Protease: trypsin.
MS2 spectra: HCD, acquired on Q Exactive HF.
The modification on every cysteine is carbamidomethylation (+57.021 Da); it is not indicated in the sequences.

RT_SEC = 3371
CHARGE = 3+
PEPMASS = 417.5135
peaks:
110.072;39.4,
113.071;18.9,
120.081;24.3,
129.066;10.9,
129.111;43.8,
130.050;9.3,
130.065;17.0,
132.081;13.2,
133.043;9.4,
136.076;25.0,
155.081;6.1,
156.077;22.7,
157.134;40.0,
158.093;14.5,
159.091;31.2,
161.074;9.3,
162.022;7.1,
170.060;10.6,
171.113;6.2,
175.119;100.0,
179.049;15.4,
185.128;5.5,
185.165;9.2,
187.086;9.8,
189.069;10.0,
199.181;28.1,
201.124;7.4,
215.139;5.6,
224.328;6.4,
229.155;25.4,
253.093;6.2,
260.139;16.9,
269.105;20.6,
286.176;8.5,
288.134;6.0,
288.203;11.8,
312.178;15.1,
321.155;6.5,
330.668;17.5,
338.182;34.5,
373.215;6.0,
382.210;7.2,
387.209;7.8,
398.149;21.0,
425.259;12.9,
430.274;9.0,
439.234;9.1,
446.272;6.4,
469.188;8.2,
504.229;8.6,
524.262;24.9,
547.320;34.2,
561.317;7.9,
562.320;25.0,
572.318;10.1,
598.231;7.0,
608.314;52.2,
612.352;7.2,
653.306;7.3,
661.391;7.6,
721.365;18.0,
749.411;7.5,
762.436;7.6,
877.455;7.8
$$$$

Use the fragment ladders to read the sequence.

The neutral mass of the precursor (m/z 417.5135, 3+) is 1249.519 Da.

y fragments, read from the C-terminus, starting with one water and one proton (19.018):
y1 175.119: +156.101 = R
y2 338.182: +163.063 = Y
y3 524.262: +186.080 = W
y4 653.306: +129.044 = E
From: last y ion; to: whole peptide (MH+); difference: 597.22 = residues not identified by this step

We read the b series from the N-terminus, starting from a proton (1.007):
b2 269.105: +268.098 = a gap that fits H + M (order open)
b3 398.149: +129.044 = E
b4 469.188: +71.039 = A
b5 598.231: +129.043 = E

Together the steps give [gap 268.098]EAEEWYR, with each open stretch written as its mass.

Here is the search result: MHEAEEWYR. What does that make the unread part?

268.098 = MH (calculated 268.099)
The peptide's calculated mass is 1249.519 Da.

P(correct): 0.99
Explained peaks:
m/z 110.07: imm H
m/z 136.08: imm Y
m/z 158.09: y1-NH3+
m/z 159.09: imm W
m/z 175.12: y1+
m/z 269.11: b2+
m/z 321.16: y2-NH3+
m/z 338.18: y2+
m/z 398.15: b3+
m/z 469.19: b4+
m/z 524.26: y3+
m/z 598.23: b5+
m/z 653.31: y4+